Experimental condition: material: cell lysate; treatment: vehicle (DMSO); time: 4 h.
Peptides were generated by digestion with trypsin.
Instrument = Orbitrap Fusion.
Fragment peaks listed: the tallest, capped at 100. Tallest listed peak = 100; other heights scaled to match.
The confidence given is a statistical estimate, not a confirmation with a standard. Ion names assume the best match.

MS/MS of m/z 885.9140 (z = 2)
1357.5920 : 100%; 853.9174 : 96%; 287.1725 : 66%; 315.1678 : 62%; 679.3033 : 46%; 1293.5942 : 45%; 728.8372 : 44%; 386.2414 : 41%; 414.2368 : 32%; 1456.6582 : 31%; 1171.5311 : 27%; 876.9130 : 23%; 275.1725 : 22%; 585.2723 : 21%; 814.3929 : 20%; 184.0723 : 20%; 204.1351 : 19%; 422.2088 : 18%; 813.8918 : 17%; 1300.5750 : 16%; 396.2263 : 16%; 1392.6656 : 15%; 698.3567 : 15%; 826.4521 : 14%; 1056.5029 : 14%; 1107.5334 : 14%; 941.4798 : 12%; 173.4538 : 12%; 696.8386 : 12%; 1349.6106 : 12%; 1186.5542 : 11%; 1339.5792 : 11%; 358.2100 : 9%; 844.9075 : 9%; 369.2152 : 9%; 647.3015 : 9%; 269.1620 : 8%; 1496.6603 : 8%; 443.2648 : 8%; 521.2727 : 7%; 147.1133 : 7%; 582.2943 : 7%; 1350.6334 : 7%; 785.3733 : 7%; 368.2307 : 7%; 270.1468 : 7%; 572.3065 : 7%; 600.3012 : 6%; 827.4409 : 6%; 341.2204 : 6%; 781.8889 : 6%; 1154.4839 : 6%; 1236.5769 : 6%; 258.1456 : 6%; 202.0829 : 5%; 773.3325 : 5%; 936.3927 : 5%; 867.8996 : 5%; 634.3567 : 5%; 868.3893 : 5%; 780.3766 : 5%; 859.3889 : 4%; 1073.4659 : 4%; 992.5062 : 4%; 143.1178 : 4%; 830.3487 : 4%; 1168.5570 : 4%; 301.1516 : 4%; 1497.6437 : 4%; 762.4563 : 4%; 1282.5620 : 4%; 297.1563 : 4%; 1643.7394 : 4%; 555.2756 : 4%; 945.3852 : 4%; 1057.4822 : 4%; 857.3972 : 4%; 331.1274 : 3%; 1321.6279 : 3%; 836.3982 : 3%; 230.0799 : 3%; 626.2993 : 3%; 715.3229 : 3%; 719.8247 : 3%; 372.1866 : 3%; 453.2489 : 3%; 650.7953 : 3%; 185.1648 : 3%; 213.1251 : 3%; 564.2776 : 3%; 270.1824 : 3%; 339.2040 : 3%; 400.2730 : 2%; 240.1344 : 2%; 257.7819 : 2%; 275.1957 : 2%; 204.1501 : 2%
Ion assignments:
| m/z | ion |
|---|---|
| 147.1133 | y1 |
| 204.1351 | y2 |
| 275.1725 | y3 |
| 422.2088 | y4 |
| 585.2723 | y5 |
| 698.3567 | y6 |
| 826.4521 | y7 |
| 941.4798 | y8 |
| 1056.5029 | y9 |
| 1171.5311 | y10 |
| 1300.5750 | y11 |
| 650.7953 | y11(2+) |
| 1357.5920 | y12 |
| 679.3033 | y12(2+) |
| 1456.6582 | y13 |
| 728.8372 | y13(2+) |
| 785.3733 | y14(2+) |
| 813.8918 | y15(2+) |
| 857.3972 | y16(2+) |
| 202.0829 | b3 |
| 315.1678 | b4 |
| 414.2368 | b5 |
| 600.3012 | b7 |
| 715.3229 | b8 |
| 830.3487 | b9 |
| 945.3852 | b10 |
| 1186.5542 | b12 |
| 1496.6603 | b14 |
| 258.1456 | y3-NH3 |
| 358.2100 | y4-CH4SO |
| 521.2727 | y5-CH4SO |
| 634.3567 | y6-CH4SO |
| 762.4563 | y7-CH4SO |
| 992.5062 | y9-CH4SO |
| 1107.5334 | y10-CH4SO |
| 1236.5769 | y11-CH4SO |
| 1282.5620 | y11-H2O |
| 1293.5942 | y12-CH4SO |
| 1339.5792 | y12-H2O |
| 647.3015 | y12-CH4SO(2+) |
| 1392.6656 | y13-CH4SO |
| 696.8386 | y13-CH4SO(2+) |
| 719.8247 | y13-H2O(2+) |
| 781.8889 | y15-CH4SO(2+) |
| 184.0723 | b3-H2O |
| 297.1563 | b4-H2O |
| 396.2263 | b5-H2O |
| 453.2489 | b6-H2O |
| 582.2943 | b7-H2O |
| 1168.5570 | b12-H2O |
| 287.1725 | a4 |
| 386.2414 | a5 |
| 572.3065 | a7 |
| 853.9174 | precursor-CH4SO(2+) |
| 876.9130 | precursor-H2O(2+) |
| 270.1824 | int GLV |
| 814.3929 | y15(2+)+i |
Putative IDs:
* GSGLVGEDDDKLYM[+15.9949]AGK - confident
Theoretical neutral mass: 1769.8142 Da | Precursor error: -0.4 ppm | Source protein: Cell wall-binding repeat protein (CLOSTASPAR_06705, C0DBP8) | Position in protein: 386-402 | Species: [Clostridium] asparagiforme